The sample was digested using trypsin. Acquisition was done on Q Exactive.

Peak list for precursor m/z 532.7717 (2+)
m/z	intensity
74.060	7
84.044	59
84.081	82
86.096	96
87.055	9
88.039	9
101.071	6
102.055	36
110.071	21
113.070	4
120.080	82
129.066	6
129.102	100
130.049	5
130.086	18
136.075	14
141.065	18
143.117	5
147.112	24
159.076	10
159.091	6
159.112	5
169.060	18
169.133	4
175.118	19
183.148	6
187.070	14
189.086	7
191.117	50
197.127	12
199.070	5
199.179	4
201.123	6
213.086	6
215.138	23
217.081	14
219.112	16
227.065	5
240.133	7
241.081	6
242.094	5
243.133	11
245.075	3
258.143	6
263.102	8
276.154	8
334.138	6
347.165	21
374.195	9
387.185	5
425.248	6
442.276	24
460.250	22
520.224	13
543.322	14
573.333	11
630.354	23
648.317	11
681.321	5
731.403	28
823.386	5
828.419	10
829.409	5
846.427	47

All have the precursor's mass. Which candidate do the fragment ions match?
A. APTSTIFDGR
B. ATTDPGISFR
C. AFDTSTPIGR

C - AFDTSTPIGR.

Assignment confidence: very high
Peak labels:
y1	175.118
y4	442.276
y5	543.322
y6	630.354
y7	731.403
y8	846.427
b2	219.112
b3	334.138
y4-NH3	425.248
y8-H2O	828.419
y8-NH3	829.409
a2	191.117
internal-TSTP	387.185
immonium T	74.060
immonium L/I	86.096
immonium D	88.039
immonium F	120.080